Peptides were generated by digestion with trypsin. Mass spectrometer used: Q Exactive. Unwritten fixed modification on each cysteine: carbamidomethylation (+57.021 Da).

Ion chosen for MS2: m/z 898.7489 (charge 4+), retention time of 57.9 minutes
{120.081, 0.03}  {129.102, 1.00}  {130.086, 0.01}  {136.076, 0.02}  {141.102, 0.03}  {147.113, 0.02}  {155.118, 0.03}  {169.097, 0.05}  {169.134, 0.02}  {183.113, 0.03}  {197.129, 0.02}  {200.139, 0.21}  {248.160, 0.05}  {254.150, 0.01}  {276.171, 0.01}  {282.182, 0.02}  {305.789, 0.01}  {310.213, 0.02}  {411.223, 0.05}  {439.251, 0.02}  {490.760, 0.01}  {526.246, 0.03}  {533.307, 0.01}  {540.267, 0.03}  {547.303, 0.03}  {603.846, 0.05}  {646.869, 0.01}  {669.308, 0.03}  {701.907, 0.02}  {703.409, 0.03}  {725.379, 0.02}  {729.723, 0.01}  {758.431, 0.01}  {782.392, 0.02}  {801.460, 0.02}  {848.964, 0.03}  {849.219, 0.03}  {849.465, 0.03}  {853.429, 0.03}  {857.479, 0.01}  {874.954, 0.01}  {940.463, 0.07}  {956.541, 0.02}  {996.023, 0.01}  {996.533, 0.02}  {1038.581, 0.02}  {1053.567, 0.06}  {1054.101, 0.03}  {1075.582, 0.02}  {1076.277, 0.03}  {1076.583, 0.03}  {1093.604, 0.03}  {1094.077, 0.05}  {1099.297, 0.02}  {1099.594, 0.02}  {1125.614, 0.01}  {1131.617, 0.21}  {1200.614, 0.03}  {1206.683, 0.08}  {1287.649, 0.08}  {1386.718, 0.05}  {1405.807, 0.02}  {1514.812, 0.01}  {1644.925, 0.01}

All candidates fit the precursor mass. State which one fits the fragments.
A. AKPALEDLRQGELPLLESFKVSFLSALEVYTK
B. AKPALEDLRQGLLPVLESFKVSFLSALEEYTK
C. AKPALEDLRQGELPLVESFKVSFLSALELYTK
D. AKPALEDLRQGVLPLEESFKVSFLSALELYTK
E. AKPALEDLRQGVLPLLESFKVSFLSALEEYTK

Answer: B

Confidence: confident
Annotated peaks:
147.113,y1+ +K
248.160,y2+ +T
411.223,y3+ +Y
540.267,y4+ +E
669.308,y5+ +E
782.392,y6+ +L
853.429,y7+ +A
940.463,y8+ +S
1200.614,y10+ +FL
1287.649,y11+ +S
1386.718,y12+ +V
1514.812,y13+ +K
874.954,y15++ +SF
996.023,y17++ +LE
1094.077,y19++ +PV
729.723,y19+++
956.541,y25+++
1075.582,y28+++ +LED
1131.617,y30+++ +PA
848.964,y30++++
200.139,b2+ +AK
725.379,b7+
646.869,b12++
1405.807,b13+ +L
703.409,b13++
129.102,y1-H2O+
130.086,y1-NH3+
183.113,b2-NH3+
141.102,int PA-CO
169.097,int PA
169.134,int PV-CO
197.129,int PV
276.171,int FK
282.182,int PAL
310.213,int LPV
439.251,int PVLE
120.081,Imm-F
136.076,Imm-Y
849.219,y30++++ iso1
849.465,y30++++ iso2
996.533,y17++ iso1